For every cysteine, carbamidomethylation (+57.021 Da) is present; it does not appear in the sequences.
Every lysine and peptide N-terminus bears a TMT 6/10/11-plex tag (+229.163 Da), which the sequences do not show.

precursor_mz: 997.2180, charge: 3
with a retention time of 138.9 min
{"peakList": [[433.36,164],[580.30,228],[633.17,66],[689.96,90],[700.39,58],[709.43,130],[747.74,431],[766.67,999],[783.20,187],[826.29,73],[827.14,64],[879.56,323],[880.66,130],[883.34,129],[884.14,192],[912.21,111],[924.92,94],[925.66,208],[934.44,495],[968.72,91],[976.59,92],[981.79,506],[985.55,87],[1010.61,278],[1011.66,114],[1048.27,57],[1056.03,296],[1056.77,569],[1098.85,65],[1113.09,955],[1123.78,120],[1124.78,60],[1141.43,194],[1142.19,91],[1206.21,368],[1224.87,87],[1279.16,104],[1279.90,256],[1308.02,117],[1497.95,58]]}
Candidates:
1. LKPSSMYLDASNTLMLGEFGK - 99%
Monoisotopic mass: 2988.6273 Da
Matched intensity: 72%
Bonds covered: 14 of 20
Fragment annotation:
m/z 766.67: y5
m/z 1113.09: b16²⁺
m/z 981.79: b14-H2O²⁺
m/z 934.44: b13²⁺
m/z 747.74: b9²⁺
m/z 879.56: y6
m/z 1056.03: b15²⁺
m/z 1010.61: y7
m/z 580.30: y3
m/z 1141.43: b17²⁺
m/z 783.20: b10²⁺
m/z 433.36: y2
m/z 709.43: y4
m/z 880.66: y6+i
m/z 883.34: y20³⁺ or b12²⁺
m/z 1123.78: y8
m/z 1308.02: b20²⁺
m/z 1011.66: y7+i
m/z 1279.16: b19²⁺
m/z 689.96: b8²⁺
m/z 1224.87: y9
m/z 826.29: b11²⁺
m/z 1124.78: y8+i
m/z 700.39: b2

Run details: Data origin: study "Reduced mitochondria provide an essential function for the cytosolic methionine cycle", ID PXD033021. Material from Paratrimastix pyriformis was analysed. Sample conditions: material: cells; tmt channels: differential centrifugation subcellular fractions (LOPIT). Proteins were subjected to digestion with trypsin. The mass spectrometer used was Orbitrap Fusion, with CID as the fragmentation method. Fragment masses are of low resolution, good to about 0.5 m/z.